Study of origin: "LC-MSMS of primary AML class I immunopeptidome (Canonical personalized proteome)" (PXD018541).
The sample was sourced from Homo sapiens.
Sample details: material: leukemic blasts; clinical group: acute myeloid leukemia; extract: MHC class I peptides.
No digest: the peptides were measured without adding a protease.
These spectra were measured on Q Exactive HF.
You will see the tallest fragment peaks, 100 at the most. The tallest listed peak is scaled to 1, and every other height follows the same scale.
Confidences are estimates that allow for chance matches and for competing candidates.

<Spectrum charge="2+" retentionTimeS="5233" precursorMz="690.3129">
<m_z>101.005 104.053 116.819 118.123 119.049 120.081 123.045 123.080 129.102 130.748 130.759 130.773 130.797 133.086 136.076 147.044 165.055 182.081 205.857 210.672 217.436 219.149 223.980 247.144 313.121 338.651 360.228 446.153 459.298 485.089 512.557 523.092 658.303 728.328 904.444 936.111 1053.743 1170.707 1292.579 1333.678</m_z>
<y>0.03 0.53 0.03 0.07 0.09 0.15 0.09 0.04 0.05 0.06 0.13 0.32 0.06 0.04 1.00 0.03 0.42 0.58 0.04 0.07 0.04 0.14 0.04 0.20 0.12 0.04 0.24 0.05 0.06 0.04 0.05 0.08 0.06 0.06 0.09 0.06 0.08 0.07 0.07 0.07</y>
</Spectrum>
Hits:
1) VFIVNSEDYMY (99%)
Modifications: none
Monoisotopic mass: 1378.6115 Da
Explained intensity: 57%
Cleavages seen: 6 of 10
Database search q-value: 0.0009
From protein: Paired amphipathic helix protein Sin3b (SIN3B, O75182)
Explained peaks:
136.076  immonium Y
182.081  y1
104.053  immonium M
360.228  b3
247.144  b2
120.081  immonium F
219.149  a2
313.121  y2
904.444  b8
459.298  b4
446.153  internal-NSED